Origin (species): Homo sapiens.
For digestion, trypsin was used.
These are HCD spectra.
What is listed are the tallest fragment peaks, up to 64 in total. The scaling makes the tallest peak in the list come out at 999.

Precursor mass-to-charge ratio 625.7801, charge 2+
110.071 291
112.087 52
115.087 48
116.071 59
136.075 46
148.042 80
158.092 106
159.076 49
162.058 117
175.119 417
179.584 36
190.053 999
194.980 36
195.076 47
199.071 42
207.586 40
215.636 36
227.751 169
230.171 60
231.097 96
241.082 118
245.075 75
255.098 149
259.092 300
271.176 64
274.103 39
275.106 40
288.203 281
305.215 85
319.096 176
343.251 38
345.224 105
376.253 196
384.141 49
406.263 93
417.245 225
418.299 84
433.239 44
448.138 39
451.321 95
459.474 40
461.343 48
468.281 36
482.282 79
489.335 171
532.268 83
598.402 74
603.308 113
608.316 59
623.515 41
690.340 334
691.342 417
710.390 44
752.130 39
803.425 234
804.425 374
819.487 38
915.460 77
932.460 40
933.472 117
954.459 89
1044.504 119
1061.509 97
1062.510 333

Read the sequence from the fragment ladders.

The neutral mass is 1249.546 Da for the 2+ precursor at m/z 625.7801.

y ladder from the C-terminus, baseline water + proton = 19.018:
y1 175.119: +156.101 = R
y2 288.203: +113.084 = L/I
y3 417.245: +129.042 = E
y4 532.268: +115.023 = D
y5 603.308: +71.040 = A
y6 690.340: +87.032 = S
y7 803.425: +113.085 = L/I
y8 932.460: +129.035 = E
y9 1061.509: +129.049 = E
Last y -> MH+ (whole peptide): 189.04 = M(+15.99) with the terminal +42.01

In the b series, reading runs from the N-terminus and begins at a proton (1.007):
b1 190.053: +189.046 = M(+15.99) with the terminal +42.01
b2 319.096: +129.043 = E
b3 448.138: +129.042 = E

It matches [Acetyl]-M[Oxidation]EELSADEIR, which is 1249.550 Da by calculation. Note that the steps do not separate L from I.

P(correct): 0.99
Identified fragments: 112.087 imm. R-NH3 | 158.092 y1-NH3 | 159.076 int. SA | 162.058 a1 | 175.119 y1 | 190.053 b1 | 231.097 int. EE-CO | 241.082 int. EE-H2O | 245.075 int. DE | 255.098 b2-CH4SO | 259.092 int. EE | 271.176 y2-NH3 | 274.103 int. SAD | 288.203 y2 | 319.096 b2 | 384.141 b3-CH4SO | 417.245 y3 | 448.138 b3 | 532.268 y4 | 603.308 y5 | 690.340 y6 | 803.425 y7 | 932.460 y8 | 1061.509 y9